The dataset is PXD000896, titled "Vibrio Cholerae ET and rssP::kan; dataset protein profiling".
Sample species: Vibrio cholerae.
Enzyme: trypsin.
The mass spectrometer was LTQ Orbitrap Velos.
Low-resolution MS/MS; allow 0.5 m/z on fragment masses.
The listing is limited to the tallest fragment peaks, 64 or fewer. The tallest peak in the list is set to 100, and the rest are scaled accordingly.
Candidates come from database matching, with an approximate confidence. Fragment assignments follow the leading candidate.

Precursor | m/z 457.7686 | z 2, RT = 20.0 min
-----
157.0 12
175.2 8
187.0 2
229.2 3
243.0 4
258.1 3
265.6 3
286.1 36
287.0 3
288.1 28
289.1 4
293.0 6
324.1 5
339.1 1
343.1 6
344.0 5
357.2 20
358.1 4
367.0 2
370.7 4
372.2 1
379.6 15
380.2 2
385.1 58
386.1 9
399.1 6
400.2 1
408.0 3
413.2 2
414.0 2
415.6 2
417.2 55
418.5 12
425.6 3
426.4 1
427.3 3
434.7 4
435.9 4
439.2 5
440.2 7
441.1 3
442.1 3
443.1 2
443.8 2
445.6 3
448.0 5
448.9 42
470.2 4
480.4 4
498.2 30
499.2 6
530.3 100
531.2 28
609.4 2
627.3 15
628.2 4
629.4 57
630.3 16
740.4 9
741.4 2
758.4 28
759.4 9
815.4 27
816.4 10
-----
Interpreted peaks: 175.2 -> y1 +R | 288.1 -> y2 +L | 417.2 -> y3 +E | 530.3 -> y4 +L | 265.6 -> y4^2+ | 629.4 -> y5 +V | 758.4 -> y6 +E | 379.6 -> y6^2+ | 815.4 -> y7 +G | 157.0 -> b2 +VG | 286.1 -> b3 +E | 385.1 -> b4 +V | 498.2 -> b5 +L | 627.3 -> b6 +E | 740.4 -> b7 +L | 258.1 -> a3 | 357.2 -> a4 | 470.2 -> a5 | 448.9 -> p-H2O^2+ | 386.1 -> b4 isotope | 499.2 -> b5 isotope | 531.2 -> y4 isotope | 628.2 -> b6 isotope | 630.3 -> y5 isotope | 759.4 -> y6 isotope | 816.4 -> y7 isotope
Possible identities:
#1 VGEVLELR 99%
Modified residues: none
Chemical formula: C40H71N11O13
Monoisotopic mass: 913.5233 Da
Mass error: -0.7 ppm
Intensity explained: 82%
Bond coverage: 7 of 7
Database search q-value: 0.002
Precursor neutral mass: 913.523 Da